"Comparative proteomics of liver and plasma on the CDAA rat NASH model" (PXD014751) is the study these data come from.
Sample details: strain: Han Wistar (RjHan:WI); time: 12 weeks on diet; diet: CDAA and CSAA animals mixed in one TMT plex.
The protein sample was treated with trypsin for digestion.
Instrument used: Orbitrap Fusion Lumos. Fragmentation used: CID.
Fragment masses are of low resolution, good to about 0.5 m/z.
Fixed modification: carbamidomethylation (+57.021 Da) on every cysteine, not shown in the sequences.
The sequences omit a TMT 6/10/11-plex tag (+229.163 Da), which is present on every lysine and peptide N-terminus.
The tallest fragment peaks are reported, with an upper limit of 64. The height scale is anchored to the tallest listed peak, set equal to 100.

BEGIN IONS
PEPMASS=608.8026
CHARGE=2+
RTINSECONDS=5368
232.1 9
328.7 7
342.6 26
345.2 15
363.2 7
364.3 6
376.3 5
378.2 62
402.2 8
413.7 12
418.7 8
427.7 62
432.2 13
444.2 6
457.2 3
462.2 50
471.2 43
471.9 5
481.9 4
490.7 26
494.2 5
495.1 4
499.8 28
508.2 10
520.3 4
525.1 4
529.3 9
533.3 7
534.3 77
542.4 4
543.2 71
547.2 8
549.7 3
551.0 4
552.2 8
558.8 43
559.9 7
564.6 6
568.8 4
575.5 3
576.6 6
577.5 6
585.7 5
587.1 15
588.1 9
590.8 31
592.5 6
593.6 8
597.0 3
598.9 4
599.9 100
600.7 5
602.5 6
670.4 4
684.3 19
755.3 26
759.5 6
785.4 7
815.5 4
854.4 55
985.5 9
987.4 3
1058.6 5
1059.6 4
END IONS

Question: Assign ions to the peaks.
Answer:
- 599.9: parent-H2O++
- 462.2: y4
- 755.3: b5
- 432.2: b2
- 529.3: b3
- 232.1: y2
- 985.5: b7
- 785.4: y7
- 444.2: y4-H2O
- 670.4: y6-H2O

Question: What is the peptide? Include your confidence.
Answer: SDPPEETGR (confidence 0.95)

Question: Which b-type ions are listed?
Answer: b2, b3, b5 and b7.

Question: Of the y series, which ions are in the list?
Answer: y2, y4 and y7.